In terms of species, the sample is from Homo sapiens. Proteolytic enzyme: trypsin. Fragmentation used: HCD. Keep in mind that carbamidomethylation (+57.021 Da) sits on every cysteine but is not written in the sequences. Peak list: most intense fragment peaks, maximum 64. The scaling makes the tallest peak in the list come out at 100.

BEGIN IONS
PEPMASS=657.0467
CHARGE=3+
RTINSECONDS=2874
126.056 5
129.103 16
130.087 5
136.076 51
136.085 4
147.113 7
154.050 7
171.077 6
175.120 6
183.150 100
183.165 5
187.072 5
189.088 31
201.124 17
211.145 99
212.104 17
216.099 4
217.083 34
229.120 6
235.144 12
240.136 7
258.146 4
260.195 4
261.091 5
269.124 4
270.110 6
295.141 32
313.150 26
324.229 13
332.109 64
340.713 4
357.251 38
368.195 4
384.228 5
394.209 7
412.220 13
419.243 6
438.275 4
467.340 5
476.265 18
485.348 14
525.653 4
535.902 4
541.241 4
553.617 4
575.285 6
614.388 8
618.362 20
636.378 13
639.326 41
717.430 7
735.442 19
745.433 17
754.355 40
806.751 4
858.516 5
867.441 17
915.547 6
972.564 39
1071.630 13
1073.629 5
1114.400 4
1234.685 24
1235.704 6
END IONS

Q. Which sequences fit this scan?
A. PLLPNTVYVGGLMEKPIK
Confidence: 0.99
Not ruled out: -

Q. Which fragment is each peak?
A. 129.103 y1-H2O; 130.087 y1-NH3; 136.076 immonium Y; 147.113 y1; 183.150 a2; 201.124 internal TV; 211.145 b2; 212.104 internal PN; 216.099 internal NT; 240.136 internal EK-H2O; 258.146 internal EK; 260.195 y2; 261.091 internal ME; 295.141 internal PNT-H2O; 313.150 internal PNT; 324.229 b3; 357.251 y3; 412.220 internal PNTV; 438.275 internal LLPN; 485.348 y4; 575.285 internal PNTVY; 614.388 y5; 618.362 b6-H2O; 636.378 b6; 717.430 b7-H2O; 735.442 b7; 745.433 y6; 858.516 y7; 915.547 y8; 972.564 y9; 1071.630 y10; 1234.685 y11

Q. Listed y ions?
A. y1, y2, y3, y4, y5, y6, y7, y8, y9, y10 and y11.

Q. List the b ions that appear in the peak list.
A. b2, b3, b6 and b7.